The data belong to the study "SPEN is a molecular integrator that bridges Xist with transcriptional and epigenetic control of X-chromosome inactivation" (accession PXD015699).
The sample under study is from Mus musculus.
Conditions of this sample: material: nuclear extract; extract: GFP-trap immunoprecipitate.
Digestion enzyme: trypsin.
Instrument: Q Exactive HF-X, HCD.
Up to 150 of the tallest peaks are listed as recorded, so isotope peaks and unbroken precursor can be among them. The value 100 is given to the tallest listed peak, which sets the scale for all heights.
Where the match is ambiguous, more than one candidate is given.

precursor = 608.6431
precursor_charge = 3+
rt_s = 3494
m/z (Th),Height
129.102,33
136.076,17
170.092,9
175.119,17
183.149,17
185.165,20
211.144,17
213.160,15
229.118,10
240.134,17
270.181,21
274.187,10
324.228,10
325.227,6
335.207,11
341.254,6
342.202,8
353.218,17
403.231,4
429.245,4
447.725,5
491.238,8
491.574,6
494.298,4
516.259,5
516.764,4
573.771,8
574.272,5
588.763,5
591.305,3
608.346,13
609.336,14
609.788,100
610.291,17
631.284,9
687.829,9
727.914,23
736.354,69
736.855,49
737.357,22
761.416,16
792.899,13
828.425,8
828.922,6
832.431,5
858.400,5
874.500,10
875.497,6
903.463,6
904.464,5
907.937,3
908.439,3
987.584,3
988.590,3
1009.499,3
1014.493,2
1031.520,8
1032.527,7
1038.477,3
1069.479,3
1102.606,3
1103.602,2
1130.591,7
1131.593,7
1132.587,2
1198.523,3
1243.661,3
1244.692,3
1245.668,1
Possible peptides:
1) (-17.03)-QKLPLDDLDREDEVR | very high
PTMs: cyclisation to pyroglutamate on the N-terminus
Precursor mass error: +0.7 ppm
Bonds covered: 9 of 14
Species: Mus musculus
Order not fixed by the main ion series: Q1-K2, L8-D12
Interpreted peaks: 175.119: y1, 240.134: b2, 274.187: y2, 324.228: internal LPL, 325.227: a3, 335.207: b3-H2O, 353.218: b3, 403.231: y3, 491.238: y12³⁺, 491.574: y12³⁺ 13C, 516.259: y8²⁺, 516.764: y8²⁺ 13C, 573.771: y9²⁺, 574.272: y9²⁺ 13C, 631.284: y10²⁺, 687.829: y11²⁺, 736.354: y12²⁺, 736.855: y12²⁺ 13C, 737.357: y12²⁺ 13C2, 792.899: y13²⁺, 1014.493: y8-NH3, 1031.520: y8, 1032.527: y8 13C